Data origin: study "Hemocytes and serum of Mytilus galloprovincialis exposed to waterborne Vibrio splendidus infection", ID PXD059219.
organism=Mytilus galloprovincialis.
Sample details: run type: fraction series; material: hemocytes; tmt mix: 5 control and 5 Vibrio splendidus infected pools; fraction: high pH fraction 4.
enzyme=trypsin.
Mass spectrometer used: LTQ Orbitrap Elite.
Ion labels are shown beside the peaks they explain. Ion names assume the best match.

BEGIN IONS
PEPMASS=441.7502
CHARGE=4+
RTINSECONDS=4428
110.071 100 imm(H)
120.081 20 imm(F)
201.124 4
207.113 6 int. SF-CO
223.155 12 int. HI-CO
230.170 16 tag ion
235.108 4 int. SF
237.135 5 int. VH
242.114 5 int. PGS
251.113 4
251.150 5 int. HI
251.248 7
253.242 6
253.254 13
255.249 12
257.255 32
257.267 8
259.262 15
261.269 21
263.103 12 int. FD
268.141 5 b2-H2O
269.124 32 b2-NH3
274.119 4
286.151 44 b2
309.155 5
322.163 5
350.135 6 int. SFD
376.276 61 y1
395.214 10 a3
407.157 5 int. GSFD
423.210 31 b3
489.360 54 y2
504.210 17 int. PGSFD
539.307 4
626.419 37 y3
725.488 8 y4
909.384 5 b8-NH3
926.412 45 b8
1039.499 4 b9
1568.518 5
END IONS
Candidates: {"ERHPGSFDIVHIK(tmt)": "confident, 99%"}
Theoretical neutral mass: 1762.9681 Da
Mass error: +2.0 ppm
Matched intensity: 79%
Cleavages seen: 7 of 12
Protein: 40S ribosomal protein S4 (MGAL_10B081526, A0A8B6FLH7)
Neutral mass: 1762.972 Da